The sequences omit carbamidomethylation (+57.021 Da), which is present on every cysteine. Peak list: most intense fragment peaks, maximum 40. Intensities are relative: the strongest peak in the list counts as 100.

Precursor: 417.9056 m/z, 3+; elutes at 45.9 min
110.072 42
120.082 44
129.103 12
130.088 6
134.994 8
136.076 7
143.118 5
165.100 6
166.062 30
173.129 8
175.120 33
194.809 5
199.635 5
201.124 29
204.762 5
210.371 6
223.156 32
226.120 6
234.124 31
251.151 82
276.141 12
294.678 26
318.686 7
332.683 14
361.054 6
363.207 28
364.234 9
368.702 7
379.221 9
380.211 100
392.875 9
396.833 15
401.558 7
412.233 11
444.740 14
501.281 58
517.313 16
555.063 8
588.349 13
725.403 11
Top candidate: LHIYHAVKDR (confident, 99%)
Formula: C57H90N18O14; Calculated mass: 1250.6884 Da; Mass error: +5.2 ppm; Share of listed intensity explained: 63%; Backbone bonds with an ion: 7 of 9; Protein: Glutamate--cysteine ligase catalytic subunit (GCLC, P48506); Residues: 31-40; Species: Homo sapiens; Precursor neutral mass: 1250.695 Da; Residues the ladder does not order: V7-D9
Peaks accounted for: [(110.072, "immonium H"), (136.076, "immonium Y"), (175.120, "y(1)"), (223.156, "a(2)"), (251.151, "b(2)"), (294.678, "y(5)²⁺"), (332.683, "b(5)²⁺"), (363.207, "y(6)²⁺"), (364.234, "b(3)"), (380.211, "y(9)³⁺"), (412.233, "parent-NH3³⁺"), (444.740, "y(7)²⁺"), (501.281, "y(8)²⁺"), (517.313, "y(4)"), (588.349, "y(5)"), (725.403, "y(6)")]

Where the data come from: The sample was obtained from Homo sapiens. Ions fragmented via HCD.